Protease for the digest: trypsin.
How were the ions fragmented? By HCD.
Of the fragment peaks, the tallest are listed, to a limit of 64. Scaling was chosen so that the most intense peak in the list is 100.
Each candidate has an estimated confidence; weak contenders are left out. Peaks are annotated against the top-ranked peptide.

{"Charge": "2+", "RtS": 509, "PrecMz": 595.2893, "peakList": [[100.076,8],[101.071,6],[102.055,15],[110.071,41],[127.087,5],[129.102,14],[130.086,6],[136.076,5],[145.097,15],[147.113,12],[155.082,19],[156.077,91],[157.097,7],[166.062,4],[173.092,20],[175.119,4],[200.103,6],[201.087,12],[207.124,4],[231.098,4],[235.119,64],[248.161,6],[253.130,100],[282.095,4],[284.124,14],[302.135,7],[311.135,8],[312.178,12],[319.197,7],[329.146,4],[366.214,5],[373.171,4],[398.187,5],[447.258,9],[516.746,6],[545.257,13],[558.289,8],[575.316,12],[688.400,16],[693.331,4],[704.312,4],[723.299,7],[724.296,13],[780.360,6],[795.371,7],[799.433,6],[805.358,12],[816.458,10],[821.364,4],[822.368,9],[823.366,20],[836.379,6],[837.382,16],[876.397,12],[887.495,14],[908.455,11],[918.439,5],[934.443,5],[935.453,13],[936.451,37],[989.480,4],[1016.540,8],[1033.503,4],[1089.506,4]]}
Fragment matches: 175.12 (y1 +R), 312.18 (y2 +H), 704.31 (y5 +YND), 805.36 (y6 +T), 876.40 (y7 +A), 989.48 (y8 +I), 201.09 (b2 +AE), 173.09 (a2), 102.06 (imm E), 110.07 (imm H), 136.08 (imm Y)
Peptide call: AEIATYNDHR
Chance of being right: 70%
Neutral mass: 1188.564 Da